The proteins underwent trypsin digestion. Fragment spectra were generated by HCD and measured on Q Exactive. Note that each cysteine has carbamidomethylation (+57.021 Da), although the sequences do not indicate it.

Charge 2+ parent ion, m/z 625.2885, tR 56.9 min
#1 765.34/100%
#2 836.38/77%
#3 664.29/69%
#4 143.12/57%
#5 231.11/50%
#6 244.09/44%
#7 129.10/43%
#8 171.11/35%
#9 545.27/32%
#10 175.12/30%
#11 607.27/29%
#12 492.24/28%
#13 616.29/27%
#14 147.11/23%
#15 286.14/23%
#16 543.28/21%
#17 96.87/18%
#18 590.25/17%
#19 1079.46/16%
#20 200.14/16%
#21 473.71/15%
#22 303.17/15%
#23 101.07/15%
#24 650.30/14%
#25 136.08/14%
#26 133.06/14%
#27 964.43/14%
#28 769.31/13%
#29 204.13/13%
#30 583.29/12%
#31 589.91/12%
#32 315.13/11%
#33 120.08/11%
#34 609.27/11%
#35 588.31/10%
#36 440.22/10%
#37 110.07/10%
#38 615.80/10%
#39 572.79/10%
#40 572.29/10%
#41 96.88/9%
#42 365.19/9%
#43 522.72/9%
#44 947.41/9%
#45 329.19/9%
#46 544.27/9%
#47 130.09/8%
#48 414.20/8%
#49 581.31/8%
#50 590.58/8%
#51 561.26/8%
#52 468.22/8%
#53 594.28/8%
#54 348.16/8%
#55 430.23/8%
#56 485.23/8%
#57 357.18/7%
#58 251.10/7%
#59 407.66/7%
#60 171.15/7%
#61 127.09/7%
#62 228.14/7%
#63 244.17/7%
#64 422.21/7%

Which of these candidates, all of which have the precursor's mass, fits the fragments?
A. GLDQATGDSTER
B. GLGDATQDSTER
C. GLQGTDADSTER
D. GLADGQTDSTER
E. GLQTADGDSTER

Answer: A, GLDQATGDSTER.

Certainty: 99%
What each peak is:
  175.12 y1
  492.24 y4
  607.27 y5
  664.29 y6
  765.34 y7
  836.38 y8
  964.43 y9
  1079.46 y10
  171.11 b2
  286.14 b3
  414.20 b4
  485.23 b5
  590.25 y5-NH3
  947.41 y9-NH3
  473.71 y9-H2O(2+)
  143.12 a2
  244.09 int DQ
  315.13 int DQA
  357.18 int LDQ
  101.07 immonium Q